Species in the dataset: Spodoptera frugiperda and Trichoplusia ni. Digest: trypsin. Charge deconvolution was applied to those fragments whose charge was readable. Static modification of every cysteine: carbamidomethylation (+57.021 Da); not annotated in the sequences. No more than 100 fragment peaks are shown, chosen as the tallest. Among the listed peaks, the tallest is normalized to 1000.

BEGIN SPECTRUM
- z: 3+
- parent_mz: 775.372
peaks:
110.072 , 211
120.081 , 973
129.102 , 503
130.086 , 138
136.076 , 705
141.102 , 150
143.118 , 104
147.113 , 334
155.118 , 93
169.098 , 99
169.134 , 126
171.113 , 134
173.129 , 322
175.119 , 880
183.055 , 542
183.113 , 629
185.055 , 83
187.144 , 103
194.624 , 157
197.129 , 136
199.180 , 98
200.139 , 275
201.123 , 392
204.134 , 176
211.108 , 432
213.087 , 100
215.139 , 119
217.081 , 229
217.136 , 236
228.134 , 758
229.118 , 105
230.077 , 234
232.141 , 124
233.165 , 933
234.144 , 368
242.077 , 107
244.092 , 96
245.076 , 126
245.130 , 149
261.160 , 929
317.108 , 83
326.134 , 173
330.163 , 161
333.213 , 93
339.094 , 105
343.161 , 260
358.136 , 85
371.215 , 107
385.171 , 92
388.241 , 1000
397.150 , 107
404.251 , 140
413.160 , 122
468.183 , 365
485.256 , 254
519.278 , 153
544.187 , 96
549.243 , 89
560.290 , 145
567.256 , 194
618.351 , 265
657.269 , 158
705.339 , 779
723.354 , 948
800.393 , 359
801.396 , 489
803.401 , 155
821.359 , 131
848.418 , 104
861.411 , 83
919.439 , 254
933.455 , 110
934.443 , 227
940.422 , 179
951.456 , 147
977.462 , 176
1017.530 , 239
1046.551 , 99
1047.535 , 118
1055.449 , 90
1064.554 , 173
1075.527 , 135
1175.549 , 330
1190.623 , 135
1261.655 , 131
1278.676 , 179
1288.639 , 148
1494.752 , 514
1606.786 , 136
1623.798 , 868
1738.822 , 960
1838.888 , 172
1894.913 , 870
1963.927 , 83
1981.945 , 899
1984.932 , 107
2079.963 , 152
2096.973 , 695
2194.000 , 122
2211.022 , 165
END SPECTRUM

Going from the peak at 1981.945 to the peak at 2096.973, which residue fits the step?
The gap amounts to 115.028; the matching residue is aspartate (D) at residue mass 115.027.

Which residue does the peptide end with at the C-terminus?
R = arginine.

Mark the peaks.
136.08	imm(Y)
175.12	y1
187.14	int. TI-28
194.62	y3^2
197.13	int. TI-18
200.14	a2
201.12	int. LD-28
211.11	b2-17
215.14	int. TI
217.08	int. ES
228.13	b2
229.12	int. LD
230.08	int. ND
245.08	int. DE
317.11	int. NDS
326.13	b3-17
343.16	b3
371.22	y3-17
388.24	y3
485.26	y4-18
560.29	y5
705.34	y6-18
723.35	y6
803.40	y14-18^2
821.36	y7-17
933.46	y8-18
934.44	y8-17
951.46	y8
1064.55	y9
1261.66	y11-17
1278.68	y11
1494.75	y13
1623.80	y14
1738.82	y15
1894.91	y17
1963.93	y18-18
1981.95	y18
2079.96	y19-17
2096.97	y19
2194.00	y20-17
2211.02	y20

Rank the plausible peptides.
1) LNDSGVDESETIILDYGDGRR 99%

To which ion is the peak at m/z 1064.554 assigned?
m/z 1064.554, ion y9, the last 9 residues (ILDYGDGRR), charge 1+.

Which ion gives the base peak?
m/z 388.241 is labelled y3, which refers to the last 3 residues (GRR), charge 1+.

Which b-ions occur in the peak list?
b2 and b3.